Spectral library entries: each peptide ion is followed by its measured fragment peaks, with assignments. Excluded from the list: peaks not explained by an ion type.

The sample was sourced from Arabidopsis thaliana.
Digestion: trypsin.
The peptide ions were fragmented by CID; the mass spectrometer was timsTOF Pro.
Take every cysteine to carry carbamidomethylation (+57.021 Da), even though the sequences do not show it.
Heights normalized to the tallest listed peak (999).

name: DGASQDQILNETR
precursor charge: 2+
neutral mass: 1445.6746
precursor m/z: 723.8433
244.097  85 <b3>
405.215  150 <y3>
459.195  204 <b5>
519.263  293 <y4>
602.305  204 <y10^2+>
632.349  999 <y5>
684.268  65 <b7-H2O>
702.278  126 <b7>
745.431  312 <y6>
815.372  68 <b8>
873.488  68 <y7>
928.445  98 <b9>
988.516  449 <y8>
1116.588  145 <y9>
1203.611  659 <y10>
Estimated confidence: 0.99

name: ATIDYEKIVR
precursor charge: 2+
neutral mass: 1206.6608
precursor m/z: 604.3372
268.167  26 <b3-H2O>
387.277  89 <y3>
401.207  72 <b4>
515.373  246 <y4>
546.264  32 <b5-H2O>
626.405  28 <y5-H2O>
644.418  322 <y5>
807.485  433 <y6>
904.501  34 <y7-H2O>
905.479  36 <y7-NH3>
922.512  763 <y7>
934.503  22 <b8>
1035.602  761 <y8>
1136.651  399 <y9>
1207.681  999 <p>
Estimated confidence: 0.99